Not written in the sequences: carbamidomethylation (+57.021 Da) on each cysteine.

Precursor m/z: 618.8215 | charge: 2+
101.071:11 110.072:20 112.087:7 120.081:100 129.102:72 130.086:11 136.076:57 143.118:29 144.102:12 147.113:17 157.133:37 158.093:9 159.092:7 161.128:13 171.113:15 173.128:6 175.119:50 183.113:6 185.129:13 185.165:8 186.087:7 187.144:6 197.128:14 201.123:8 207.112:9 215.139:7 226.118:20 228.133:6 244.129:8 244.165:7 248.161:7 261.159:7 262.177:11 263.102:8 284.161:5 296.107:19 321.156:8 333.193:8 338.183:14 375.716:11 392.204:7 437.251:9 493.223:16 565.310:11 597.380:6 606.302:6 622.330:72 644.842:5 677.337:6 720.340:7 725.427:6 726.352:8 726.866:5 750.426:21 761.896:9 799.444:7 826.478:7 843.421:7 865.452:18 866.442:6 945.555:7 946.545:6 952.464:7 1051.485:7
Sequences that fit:
1. [-17.0265]-QLFDKGQVYR - firm, 99%
PTMs: cyclisation to pyroglutamate on the N-terminus
Elemental formula: C57H85N15O16
Theoretical neutral mass: 1235.6299 Da
Share of listed intensity explained: 48%
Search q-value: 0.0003
Protein: Isoleucine--tRNA ligase, cytoplasmic (NCU03575, Q1K4T0)
Protein positions: 159-168
Organism: Neurospora crassa
Stretches of unproven order: Q1-F3
Marked peaks: y1 = 175.119; y2 = 338.183; y3 = 437.251; y4 = 565.310; y5 = 622.330; y6 = 750.426; y6^2+ = 375.716; y7 = 865.452; y1-NH3 = 158.093; y2-NH3 = 321.156; b2-H2O = 207.112; a2 = 197.128; internal-GQ = 186.087; internal-QV = 228.133; internal-DK = 244.129; internal-LF = 261.159; internal-FD = 263.102; imm Q = 101.071; imm R-NH3 = 112.087; imm F = 120.081; imm Y = 136.076

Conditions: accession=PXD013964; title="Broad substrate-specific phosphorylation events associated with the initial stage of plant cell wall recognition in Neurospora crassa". The specimen is from Neurospora crassa. Protease: trypsin. Data were collected on Q Exactive.